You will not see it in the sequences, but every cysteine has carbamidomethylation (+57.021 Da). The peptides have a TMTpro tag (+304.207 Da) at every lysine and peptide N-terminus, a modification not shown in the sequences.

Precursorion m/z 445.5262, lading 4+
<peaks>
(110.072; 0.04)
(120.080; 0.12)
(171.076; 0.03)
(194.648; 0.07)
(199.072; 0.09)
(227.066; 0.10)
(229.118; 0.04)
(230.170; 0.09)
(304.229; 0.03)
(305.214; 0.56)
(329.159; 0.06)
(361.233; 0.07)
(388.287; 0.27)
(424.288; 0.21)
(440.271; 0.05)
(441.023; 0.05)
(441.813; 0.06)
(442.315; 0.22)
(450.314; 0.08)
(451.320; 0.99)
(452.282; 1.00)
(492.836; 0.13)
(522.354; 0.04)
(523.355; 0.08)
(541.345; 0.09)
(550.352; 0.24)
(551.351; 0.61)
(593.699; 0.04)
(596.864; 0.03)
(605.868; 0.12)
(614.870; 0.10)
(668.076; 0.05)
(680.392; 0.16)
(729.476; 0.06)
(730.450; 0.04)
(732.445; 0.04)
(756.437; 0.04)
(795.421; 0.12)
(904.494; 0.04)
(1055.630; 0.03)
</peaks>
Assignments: y1 +K at 451.32, y2^2+ +K at 442.32, y3^2+ +T at 492.84, y4^2+ +D at 550.35, y5^2+ +E at 614.87, b1 +F at 452.28, b2 +V at 551.35, b3 +E at 680.39, b4 +D at 795.42, y4-H2O^2+ at 541.35, y5-H2O^2+ at 605.87, a1 at 424.29, a2 at 523.36, prec-H2O^4+ at 441.02, prec^3+ at 593.70, internal VE at 229.12, immonium F at 120.08, intact tag at 305.21
Assignment: FVEDTKK 0.99
Mass error: -0.2 ppm; Bonds covered: 6 of 6; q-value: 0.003; Protein match: Carbonyl reductase [NADPH] 1 (CBR1, P16152); Location: 175-181; Taxon: Homo sapiens; Measured neutral mass: 1778.076 Da

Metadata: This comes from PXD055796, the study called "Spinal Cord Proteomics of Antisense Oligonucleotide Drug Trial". This one is from Homo sapiens. Recorded for this sample: run type: fraction series; material: spinal cord tissue; extract: high-pH reversed-phase peptide fraction; fraction: 06. Digestion protease: trypsin. Fragmentation was carried out by HCD, with Orbitrap Astral as the instrument.